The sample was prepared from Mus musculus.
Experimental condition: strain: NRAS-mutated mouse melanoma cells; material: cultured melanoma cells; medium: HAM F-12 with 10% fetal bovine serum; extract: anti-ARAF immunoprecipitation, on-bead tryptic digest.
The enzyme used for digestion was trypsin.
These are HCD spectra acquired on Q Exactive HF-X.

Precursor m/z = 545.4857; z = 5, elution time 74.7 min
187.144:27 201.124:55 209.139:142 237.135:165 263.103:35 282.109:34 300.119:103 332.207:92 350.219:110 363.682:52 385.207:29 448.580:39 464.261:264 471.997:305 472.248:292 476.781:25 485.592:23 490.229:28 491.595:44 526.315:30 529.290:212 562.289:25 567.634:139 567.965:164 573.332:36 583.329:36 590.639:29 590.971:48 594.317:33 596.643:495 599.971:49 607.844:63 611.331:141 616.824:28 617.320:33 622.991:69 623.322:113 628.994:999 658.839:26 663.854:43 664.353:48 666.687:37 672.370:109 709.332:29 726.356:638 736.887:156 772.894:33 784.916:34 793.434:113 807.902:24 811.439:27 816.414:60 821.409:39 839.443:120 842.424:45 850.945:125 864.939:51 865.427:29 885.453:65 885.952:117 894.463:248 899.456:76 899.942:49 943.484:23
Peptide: HVINFDLPSDIEEYVHRIGRTGR
Posterior probability: 99%
PTMs: none
Error: -0.7 ppm
Share of listed intensity explained: 77%
Precursor neutral mass: 2722.392 Da
Order not shown by the fragments: H1-V2, H16-R23
Fragment ions:
628.994,y16 3+
726.356,b6
596.643,y15 3+
464.261,b4
894.463,y15 2+
529.290,y13 3+
237.135,b2
567.965,y14 3+ iso1
736.887,y12 2+
209.139,a2
611.331,b5
567.634,y14 3+
850.945,y14 2+
839.443,b7
885.952,y15-NH3 2+
793.434,y13 2+
350.219,b3
672.370,y11 2+
300.119,int(PSD)
332.207,b3-H2O
885.453,y15-H2O 2+
607.844,y10 2+
363.682,b6 2+
664.353,y11-NH3 2+ iso1
842.424,y14-NH3 2+
491.595,y12 3+
663.854,y11-NH3 2+
448.580,y11 3+
666.687,y17 3+
263.103,int(FD)
784.916,y13-NH3 2+
282.109,int(PSD-H2O)
617.320,b11-H2O 2+
526.315,y9 2+
709.332,b6-NH3
490.229,int(INFD)
476.781,y8 2+